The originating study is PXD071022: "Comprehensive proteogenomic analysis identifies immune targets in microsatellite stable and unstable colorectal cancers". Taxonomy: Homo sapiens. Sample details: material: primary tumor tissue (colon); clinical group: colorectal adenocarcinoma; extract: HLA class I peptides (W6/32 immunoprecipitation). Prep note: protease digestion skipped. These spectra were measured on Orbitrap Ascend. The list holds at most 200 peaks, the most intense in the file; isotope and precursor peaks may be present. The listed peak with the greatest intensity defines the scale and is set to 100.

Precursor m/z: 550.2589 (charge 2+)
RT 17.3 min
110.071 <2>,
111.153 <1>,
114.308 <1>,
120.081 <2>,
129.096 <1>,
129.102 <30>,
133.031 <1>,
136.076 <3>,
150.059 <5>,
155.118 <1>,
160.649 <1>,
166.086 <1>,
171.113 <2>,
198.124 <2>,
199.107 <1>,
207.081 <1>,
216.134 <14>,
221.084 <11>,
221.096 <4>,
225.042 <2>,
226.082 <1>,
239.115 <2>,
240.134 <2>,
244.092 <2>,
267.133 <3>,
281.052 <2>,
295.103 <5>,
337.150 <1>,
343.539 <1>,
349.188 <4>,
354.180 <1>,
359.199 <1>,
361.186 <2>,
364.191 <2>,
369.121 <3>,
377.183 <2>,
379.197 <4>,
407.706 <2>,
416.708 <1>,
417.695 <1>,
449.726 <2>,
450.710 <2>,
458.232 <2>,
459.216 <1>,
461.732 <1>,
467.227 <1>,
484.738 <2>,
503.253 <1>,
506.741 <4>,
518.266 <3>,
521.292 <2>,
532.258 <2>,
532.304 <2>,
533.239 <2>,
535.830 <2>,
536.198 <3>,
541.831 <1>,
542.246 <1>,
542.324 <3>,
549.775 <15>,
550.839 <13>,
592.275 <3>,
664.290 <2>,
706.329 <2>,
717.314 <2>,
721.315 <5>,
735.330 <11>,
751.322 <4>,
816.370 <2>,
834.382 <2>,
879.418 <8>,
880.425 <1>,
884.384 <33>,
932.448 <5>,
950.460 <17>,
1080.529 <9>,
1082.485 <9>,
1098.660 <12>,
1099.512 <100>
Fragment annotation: precursor 1099.512; y7 884.384; b8 950.460; b2 216.134; b7 879.418; y6 721.315; y1 150.059; b8-H2O 932.448; y2 221.096; y8++ 506.741; b3 379.197; b6 751.322; y3 349.188; y5 592.275; imm(Y) 136.076; internal YENE 536.198; b2-H2O 198.124; b3-H2O 361.186; b2-NH3 199.107; b8-NH3++ 467.227; b7 isotope 880.425
Hits:
* SKYENEKAM | 0.99
Modifications: none
Chemical formula: C46H74N12O17S
Precursor error: +1.5 ppm
Share of listed intensity explained: 54%
Backbone bonds with an ion: 7 of 8
Source protein: Protein bicaudal D homolog 2 (BICD2, Q8TD16)
Location: 713-721
Residues whose order the peaks leave open: N5-E6